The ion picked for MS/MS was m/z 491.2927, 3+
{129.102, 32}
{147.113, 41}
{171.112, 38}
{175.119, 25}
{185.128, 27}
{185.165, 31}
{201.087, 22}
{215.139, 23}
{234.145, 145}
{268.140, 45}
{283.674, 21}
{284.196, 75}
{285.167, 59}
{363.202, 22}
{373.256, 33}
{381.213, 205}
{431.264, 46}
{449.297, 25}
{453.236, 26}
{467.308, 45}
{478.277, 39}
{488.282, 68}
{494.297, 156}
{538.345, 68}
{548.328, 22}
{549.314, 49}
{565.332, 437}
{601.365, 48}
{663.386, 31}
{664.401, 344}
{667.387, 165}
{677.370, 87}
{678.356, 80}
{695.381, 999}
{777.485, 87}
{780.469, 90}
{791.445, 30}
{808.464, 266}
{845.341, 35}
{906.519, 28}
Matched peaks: 129.102 = y1-H2O, 147.113 = y1, 171.112 = internal VA, 185.128 = internal IA, 201.087 = internal AE, 234.145 = y2, 268.140 = b2-NH3, 283.674 = b5(2+), 284.196 = internal IVA, 285.167 = b2, 363.202 = y3-H2O, 381.213 = y3, 431.264 = internal VALF, 478.277 = b4-NH3, 494.297 = y4, 548.328 = b5-H2O, 549.314 = b5-NH3, 565.332 = y5, 663.386 = b12(2+), 664.401 = y6, 667.387 = a6, 677.370 = b6-H2O, 678.356 = b6-NH3, 695.381 = b6, 777.485 = y7, 780.469 = a7, 791.445 = b7-NH3, 808.464 = b7
Possible peptides:
1. QRPIAEIVALFSK | high
PTMs: none; Precursor error: +0.3 ppm; Intensity explained: 89%; Bonds covered: 9 of 12; Precursor neutral mass: 1470.856 Da; Stretches of unproven order: Q1-R2, P3-A5

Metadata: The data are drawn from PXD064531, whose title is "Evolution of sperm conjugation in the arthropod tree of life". Conditions of this sample: organism: Cuerna striata; material: spermatostyles (pooled from several males); extract: SDS-PAGE gel slice, in-gel tryptic digest; fraction: gel slice 3. Protease used: trypsin. Instrument of acquisition: Orbitrap Fusion Lumos.